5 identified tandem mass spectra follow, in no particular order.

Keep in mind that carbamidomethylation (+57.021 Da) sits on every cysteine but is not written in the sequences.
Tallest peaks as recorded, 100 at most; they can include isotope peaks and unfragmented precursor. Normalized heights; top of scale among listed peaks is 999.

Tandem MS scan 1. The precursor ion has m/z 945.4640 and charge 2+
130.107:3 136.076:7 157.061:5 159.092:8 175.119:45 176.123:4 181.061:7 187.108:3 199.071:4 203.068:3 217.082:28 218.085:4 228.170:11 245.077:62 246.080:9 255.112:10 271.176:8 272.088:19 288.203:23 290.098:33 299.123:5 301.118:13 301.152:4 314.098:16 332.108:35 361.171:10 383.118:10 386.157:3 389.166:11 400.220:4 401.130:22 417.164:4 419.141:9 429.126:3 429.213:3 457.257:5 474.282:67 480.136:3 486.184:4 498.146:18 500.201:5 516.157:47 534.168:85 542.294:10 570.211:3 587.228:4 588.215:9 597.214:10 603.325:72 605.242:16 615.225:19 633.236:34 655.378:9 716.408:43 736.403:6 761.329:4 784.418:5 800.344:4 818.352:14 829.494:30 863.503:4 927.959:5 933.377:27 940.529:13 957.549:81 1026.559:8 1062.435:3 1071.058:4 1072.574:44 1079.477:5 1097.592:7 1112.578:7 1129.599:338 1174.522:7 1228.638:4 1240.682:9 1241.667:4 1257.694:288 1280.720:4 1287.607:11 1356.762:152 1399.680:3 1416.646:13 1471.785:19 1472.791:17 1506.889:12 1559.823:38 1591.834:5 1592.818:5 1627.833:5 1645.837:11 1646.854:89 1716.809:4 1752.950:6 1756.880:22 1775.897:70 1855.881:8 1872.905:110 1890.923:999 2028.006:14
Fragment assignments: y(1) = 175.119; y(2) = 288.203; y(3) = 474.282; y(4) = 603.325; y(5) = 716.408; y(6) = 829.494; y(7) = 957.549; y(8) = 1072.574; y(9) = 1129.599; y(10) = 1257.694; y(11) = 1356.762; y(12) = 1471.785; y(12)++ = 736.403; b(2) = 245.077; b(3) = 332.108; b(4) = 419.141; b(5) = 534.168; b(6) = 633.236; b(7) = 761.329; b(8) = 818.352; b(9) = 933.377; b(11) = 1174.522; b(12) = 1287.607; b(13) = 1416.646; y(2)-NH3 = 271.176; y(3)-NH3 = 457.257; y(7)-NH3 = 940.529; y(9)-NH3 = 1112.578; y(14)-H2O = 1627.833; y(15)-H2O = 1756.880; b(3)-H2O = 314.098; b(4)-H2O = 401.130; b(5)-H2O = 516.157; b(6)-H2O = 615.225; b(8)-H2O = 800.344; a(2) = 217.082; a(6) = 605.242; int(SD) = 203.068; int(VK) = 228.170; int(SSD-H2O) = 272.088; int(SSD) = 290.098; int(KGD) = 301.152; int(SSDV) = 389.166; int(DVKG) = 400.220; int(IEW) = 429.213; int(LIEW) = 542.294; immonium W = 159.092; y(1) iso1 = 176.123; a(2) iso1 = 218.085; b(2) iso1 = 246.080; y(12) iso1 = 1472.791
Best candidate: DESSDVKGDQLIEWLR (confidence 99%)
Modified residues: none
Calculated monoisotopic mass: 1888.9167 Da
Precursor mass error: -1.7 ppm
Intensity explained: 54%
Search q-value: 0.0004
Measured neutral mass: 1888.913 Da

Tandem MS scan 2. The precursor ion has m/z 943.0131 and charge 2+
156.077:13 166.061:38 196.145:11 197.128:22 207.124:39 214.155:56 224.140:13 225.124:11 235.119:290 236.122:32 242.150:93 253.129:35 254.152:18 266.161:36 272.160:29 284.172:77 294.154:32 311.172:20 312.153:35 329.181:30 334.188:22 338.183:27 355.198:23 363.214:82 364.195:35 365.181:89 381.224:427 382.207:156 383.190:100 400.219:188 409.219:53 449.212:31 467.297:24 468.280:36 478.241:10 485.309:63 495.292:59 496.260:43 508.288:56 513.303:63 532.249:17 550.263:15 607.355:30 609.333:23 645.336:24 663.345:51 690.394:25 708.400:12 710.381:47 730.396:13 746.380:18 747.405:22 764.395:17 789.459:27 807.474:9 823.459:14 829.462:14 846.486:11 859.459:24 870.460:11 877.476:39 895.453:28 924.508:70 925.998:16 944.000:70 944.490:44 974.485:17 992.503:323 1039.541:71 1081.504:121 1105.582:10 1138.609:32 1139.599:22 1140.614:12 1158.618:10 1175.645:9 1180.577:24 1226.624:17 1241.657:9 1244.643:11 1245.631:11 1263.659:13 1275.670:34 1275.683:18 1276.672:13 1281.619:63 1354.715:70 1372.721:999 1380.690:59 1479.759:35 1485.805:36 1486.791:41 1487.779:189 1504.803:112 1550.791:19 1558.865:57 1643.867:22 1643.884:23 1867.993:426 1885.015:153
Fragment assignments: y(2) = 284.172; y(3) = 381.224; y(5) = 609.333; y(6) = 710.381; y(7) = 823.459; y(8) = 924.508; y(9) = 1039.541; y(10) = 1138.609; y(11) = 1275.670; y(12) = 1372.721; y(13) = 1485.805; y(15) = 1643.867; b(2) = 242.150; b(3) = 329.181; b(4) = 400.219; b(5) = 513.303; b(8) = 846.486; b(11) = 1175.645; b(14) = 1504.803; y(2)-H2O = 266.161; y(3)-H2O = 363.214; y(3)-NH3 = 364.195; y(4)-H2O = 478.241; y(12)-H2O = 1354.715; b(2)-H2O = 224.140; b(2)-NH3 = 225.124; b(3)-H2O = 311.172; b(3)-NH3 = 312.153; b(4)-H2O = 382.207; b(4)-NH3 = 383.190; b(5)-H2O = 495.292; b(8)-NH3 = 829.462; b(11)-NH3 = 1158.618; b(14)-H2O = 1486.791; b(14)-NH3 = 1487.779; a(2) = 214.155; a(5) = 485.309; precursor = 1885.015; int(PH-CO) = 207.124; int(PH) = 235.119; int(LSA-H2O) = 254.152; int(LSA) = 272.160; int(PHV) = 334.188; int(PHVD) = 449.212; int(PHVDT) = 550.263; int(PHVDTI) = 663.345; int(PH) iso1 = 236.122; y(11) iso1 = 1276.672
Best candidate: QLSAIPHVDTITIDPHK (confidence 99%)
Modified residues: none
Calculated monoisotopic mass: 1884.0105 Da
Precursor mass error: +0.6 ppm
Intensity explained: 64%
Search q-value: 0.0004
Measured neutral mass: 1884.012 Da

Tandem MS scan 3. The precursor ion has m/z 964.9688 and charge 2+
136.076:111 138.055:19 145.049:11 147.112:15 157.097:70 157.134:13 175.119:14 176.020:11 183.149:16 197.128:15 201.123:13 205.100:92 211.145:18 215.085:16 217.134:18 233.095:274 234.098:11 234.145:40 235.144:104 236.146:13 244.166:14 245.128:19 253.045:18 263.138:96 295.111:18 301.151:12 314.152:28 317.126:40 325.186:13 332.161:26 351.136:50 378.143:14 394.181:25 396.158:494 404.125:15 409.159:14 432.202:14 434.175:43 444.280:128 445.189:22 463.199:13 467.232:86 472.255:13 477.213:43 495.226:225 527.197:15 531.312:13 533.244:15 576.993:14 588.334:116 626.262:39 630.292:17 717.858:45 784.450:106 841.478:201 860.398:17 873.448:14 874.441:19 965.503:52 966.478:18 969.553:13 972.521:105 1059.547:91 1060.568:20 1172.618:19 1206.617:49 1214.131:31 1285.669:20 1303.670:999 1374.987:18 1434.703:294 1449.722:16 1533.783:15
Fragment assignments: y(1) = 147.112; y(2) = 234.145; y(4) = 444.280; y(5) = 531.312; y(6) = 588.334; y(8) = 784.450; y(9) = 841.478; y(10) = 972.521; y(11) = 1059.547; y(12) = 1206.617; y(13) = 1303.670; y(14) = 1434.703; y(14)++ = 717.858; y(15) = 1533.783; b(2) = 233.095; b(3) = 396.158; b(4) = 495.226; b(5) = 626.262; y(13)-H2O = 1285.669; b(2)-H2O = 215.085; b(3)-H2O = 378.143; b(4)-H2O = 477.213; a(2) = 205.100; a(4) = 467.232; int(VG) = 157.097; int(PI-CO) = 183.149; int(PV) = 197.128; int(IS) = 201.123; int(PI) = 211.145; int(PF-CO) = 217.134; int(YV-CO) = 235.144; int(PF) = 245.128; int(YV) = 263.138; int(MY) = 295.111; int(PFS-H2O) = 314.152; int(PFS) = 332.161; int(MYV) = 394.181; int(MPFS) = 463.199; immonium Y = 136.076; b(2) iso1 = 234.098; int(YV-CO) iso1 = 236.146
Best candidate: TMYVMPFSMGPVGSPISK (confidence 99%)
Modified residues: none
Calculated monoisotopic mass: 1927.9246 Da
Precursor mass error: -0.8 ppm
Intensity explained: 87%
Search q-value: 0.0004
Measured neutral mass: 1927.923 Da

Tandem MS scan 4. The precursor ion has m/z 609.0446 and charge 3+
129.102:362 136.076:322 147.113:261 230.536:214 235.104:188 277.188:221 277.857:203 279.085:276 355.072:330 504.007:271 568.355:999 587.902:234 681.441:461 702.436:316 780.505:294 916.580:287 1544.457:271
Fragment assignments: y(1) = 147.113; y(6) = 702.436; y(8) = 916.580; b(5) = 568.355; b(6) = 681.441; b(7) = 780.505; y(1)-H2O = 129.102
Best candidate: RIGQLIVETLLLLSEK (confidence 90%)
Modified residues: none
Calculated monoisotopic mass: 1824.1084 Da
Precursor mass error: +1.9 ppm
Intensity explained: 54%
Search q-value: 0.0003
Measured neutral mass: 1824.112 Da

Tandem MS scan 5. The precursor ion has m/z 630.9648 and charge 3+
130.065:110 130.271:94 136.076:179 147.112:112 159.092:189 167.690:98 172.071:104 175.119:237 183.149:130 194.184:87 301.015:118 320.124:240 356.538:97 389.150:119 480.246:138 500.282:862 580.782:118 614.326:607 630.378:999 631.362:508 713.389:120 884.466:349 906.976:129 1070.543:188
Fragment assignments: y(1) = 175.119; y(4) = 500.282; y(5) = 614.326; y(6) = 713.389; y(8) = 884.466; y(9) = 1070.543; b(3) = 320.124; int(GN) = 172.071; int(ICD) = 389.150; immonium W = 159.092
Best candidate: GDFICDLWGNVNPIDR (confidence 90%)
Modified residues: only the fixed ones
Calculated monoisotopic mass: 1889.8730 Da
Precursor mass error: -0.2 ppm
Intensity explained: 51%
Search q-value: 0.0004
Measured neutral mass: 1889.873 Da

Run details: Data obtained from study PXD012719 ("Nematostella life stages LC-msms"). Organism: Nematostella vectensis. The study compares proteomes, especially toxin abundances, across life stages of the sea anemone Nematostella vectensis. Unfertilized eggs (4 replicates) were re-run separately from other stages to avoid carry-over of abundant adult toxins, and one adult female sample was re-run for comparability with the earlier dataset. Proteins were proteolysed with trypsin. Data acquired on Q Exactive. Fragment peaks have been charge-reduced to 1+ wherever their charge could be determined.